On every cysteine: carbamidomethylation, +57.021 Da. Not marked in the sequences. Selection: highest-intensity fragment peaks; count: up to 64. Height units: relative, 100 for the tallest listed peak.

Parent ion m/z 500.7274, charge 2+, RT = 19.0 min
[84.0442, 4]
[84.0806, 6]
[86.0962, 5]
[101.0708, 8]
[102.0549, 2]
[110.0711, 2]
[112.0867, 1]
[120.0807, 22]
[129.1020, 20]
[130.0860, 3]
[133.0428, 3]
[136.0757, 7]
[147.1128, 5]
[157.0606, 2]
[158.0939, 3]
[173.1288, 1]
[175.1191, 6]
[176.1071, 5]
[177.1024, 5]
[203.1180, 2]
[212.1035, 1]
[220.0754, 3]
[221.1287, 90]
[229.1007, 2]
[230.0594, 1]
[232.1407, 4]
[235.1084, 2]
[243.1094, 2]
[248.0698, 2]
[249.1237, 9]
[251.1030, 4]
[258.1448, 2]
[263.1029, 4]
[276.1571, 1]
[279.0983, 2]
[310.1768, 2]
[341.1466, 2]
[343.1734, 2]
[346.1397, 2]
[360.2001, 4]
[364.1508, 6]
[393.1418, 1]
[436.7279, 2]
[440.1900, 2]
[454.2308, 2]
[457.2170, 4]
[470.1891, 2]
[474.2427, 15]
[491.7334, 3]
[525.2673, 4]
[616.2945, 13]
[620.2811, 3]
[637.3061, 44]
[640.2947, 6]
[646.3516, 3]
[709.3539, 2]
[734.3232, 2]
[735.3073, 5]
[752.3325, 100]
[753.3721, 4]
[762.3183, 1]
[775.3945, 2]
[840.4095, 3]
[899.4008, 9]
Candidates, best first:
#1 TFDYNQGR (0.99)
Modified residues: none; Chemical formula: C43H61N13O15; Precursor mass error: -0.8 ppm; Share of listed intensity explained: 74%; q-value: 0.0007; Species: Toxoplasma gondii; Neutral mass: 999.440 Da; Residues whose order the peaks leave open: none
Assignments: 84.0442 (imm Q-NH3), 101.0708 (imm Q), 112.0867 (imm R-NH3), 120.0807 (imm F), 136.0757 (imm Y), 158.0939 (y1-NH3+), 175.1191 (y1+), 221.1287 (a2+), 232.1407 (y2+), 235.1084 (internal-FD-CO), 243.1094 (internal-NQ), 249.1237 (b2+), 251.1030 (internal-DY-CO), 263.1029 (internal-FD), 279.0983 (internal-DY), 343.1734 (y3-NH3+), 346.1397 (b3-H2O+), 360.2001 (y3+), 364.1508 (b3+), 393.1418 (internal-DYN), 457.2170 (y4-NH3+), 474.2427 (y4+), 620.2811 (y5-NH3+), 637.3061 (y5+), 734.3232 (y6-H2O+), 735.3073 (y6-NH3+), 752.3325 (y6+), 899.4008 (y7+)

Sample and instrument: Source species: Toxoplasma gondii ME49. Recorded for this sample: strain: ME49; extract: in-gel tryptic digest. The digest was prepared with trypsin. The peptides were measured on Orbitrap Eclipse.